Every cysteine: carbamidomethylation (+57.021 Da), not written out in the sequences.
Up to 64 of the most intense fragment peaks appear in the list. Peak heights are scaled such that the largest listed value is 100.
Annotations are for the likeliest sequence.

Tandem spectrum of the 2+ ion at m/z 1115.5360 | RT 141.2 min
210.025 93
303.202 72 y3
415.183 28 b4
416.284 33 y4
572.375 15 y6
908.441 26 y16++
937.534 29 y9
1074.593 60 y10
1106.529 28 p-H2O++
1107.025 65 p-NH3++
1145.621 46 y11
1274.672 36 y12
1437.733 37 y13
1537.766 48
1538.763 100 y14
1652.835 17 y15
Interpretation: ADIDYNTYEAHTTYGVIGVK - very strong, 99%
Modified residues: none | Calculated monoisotopic mass: 2229.0590 Da | Precursor error: -0.7 ppm | Share of listed intensity explained: 81% | Bond coverage: 11 of 19 | Protein match: Small ribosomal subunit protein uS3 (rpsC, Q88QM9) | Species: Pseudomonas putida | Precursor neutral mass: 2229.057 Da | Order not fixed by the main ion series: A1-D4, T12-Y14, G15-V16, G18-K20

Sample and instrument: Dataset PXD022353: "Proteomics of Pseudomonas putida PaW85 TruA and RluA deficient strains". The analysed material came from Pseudomonas putida KT2440. Sample details: strain: PaW85 (KT2440 isogenic); material: whole cells; genotype: wild type; medium: M9 glucose + casamino acids; time: mid-log phase. The enzyme used for digestion was trypsin. Data were collected on LTQ Orbitrap XL.